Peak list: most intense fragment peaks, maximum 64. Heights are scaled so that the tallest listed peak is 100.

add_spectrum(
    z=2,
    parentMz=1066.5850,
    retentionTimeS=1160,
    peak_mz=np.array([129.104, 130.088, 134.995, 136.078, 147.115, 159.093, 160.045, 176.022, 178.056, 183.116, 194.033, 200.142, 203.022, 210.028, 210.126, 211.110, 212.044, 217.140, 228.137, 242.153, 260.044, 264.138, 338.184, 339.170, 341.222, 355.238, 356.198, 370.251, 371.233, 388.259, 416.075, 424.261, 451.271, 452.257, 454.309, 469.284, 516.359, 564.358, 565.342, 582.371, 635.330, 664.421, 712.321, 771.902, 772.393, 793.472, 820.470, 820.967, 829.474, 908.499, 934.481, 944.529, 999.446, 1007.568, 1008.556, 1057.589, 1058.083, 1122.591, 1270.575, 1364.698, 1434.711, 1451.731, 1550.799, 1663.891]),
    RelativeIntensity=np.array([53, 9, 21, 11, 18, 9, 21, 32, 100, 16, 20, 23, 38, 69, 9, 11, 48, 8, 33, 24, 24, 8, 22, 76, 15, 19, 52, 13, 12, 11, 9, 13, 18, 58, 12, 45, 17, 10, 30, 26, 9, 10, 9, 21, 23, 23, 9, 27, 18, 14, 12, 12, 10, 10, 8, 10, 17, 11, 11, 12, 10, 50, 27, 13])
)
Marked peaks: 129.104 y1-H2O; 130.088 y1-NH3; 136.078 imm. Y; 147.115 y1; 200.142 a2; 210.126 b2-H2O; 211.110 b2-NH3; 228.137 b2; 242.153 internal-QL; 338.184 b3-H2O; 339.170 b3-NH3; 341.222 internal-VQL; 355.238 internal-QLL; 356.198 b3; 370.251 y3-H2O; 371.233 y3-NH3; 388.259 y3; 451.271 b4-H2O; 452.257 b4-NH3; 454.309 internal-VQLL; 469.284 b4; 516.359 y4; 564.358 b5-H2O; 565.342 b5-NH3; 582.371 b5; 793.472 y6; 908.499 y7; 1007.568 y8; 1057.589 prec-H2O++; 1058.083 prec-NH3++; 1122.591 y9; 1364.698 y11; 1434.711 y12-NH3; 1451.731 y12; 1550.799 y13; 1663.891 y14
Shortlist: {"QVQLLVSNQDVDNYKQIK": "probable"}
Molecular formula: C93H154N26O31
Theoretical neutral mass: 2131.1273 Da
Mass error: +13.2 ppm
Share of listed intensity explained: 57%
Taxon: Mus musculus

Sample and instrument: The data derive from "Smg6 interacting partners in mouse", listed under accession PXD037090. This one is from Mus musculus. Recorded for this sample: material: testis lysate; treatment: immunoprecipitation with anti-SMG7. Cleavage enzyme: trypsin. Fragment spectra were generated by HCD and measured on LTQ Orbitrap Elite.